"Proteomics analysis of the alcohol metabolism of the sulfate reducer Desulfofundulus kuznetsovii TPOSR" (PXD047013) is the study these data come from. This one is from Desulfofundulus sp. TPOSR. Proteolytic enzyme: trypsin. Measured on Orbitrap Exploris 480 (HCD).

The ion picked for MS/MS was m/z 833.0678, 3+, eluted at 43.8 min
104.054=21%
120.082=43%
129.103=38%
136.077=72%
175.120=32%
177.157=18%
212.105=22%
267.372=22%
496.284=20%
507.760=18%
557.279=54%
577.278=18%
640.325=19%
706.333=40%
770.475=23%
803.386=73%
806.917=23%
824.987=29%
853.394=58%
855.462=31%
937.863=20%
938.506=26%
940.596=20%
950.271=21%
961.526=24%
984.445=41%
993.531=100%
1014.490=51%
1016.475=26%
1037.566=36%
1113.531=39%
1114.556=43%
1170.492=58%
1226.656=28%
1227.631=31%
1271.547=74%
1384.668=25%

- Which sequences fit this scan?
  HLGFGQYPNVITGEMFEEMAAR [confident, 99%]

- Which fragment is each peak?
  104.054  imm(M)
120.082  imm(F)
136.077  imm(Y)
175.120  y1
212.105  int PN
557.279  b10^2+
577.278  y5
640.325  b6
706.333  y6
803.386  b7
853.394  y7
984.445  y8
1014.490  b9
1016.475  b18-H2O^2+
1113.531  b10
1170.492  y10
1226.656  b11
1271.547  y11

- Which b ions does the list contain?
  b6, b7, b9, b10 and b11.

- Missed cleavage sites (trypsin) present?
  Zero.

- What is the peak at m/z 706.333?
  You are looking at y6 at m/z 706.333, which corresponds to the last 6 residues (EEMAAR), charge 1+.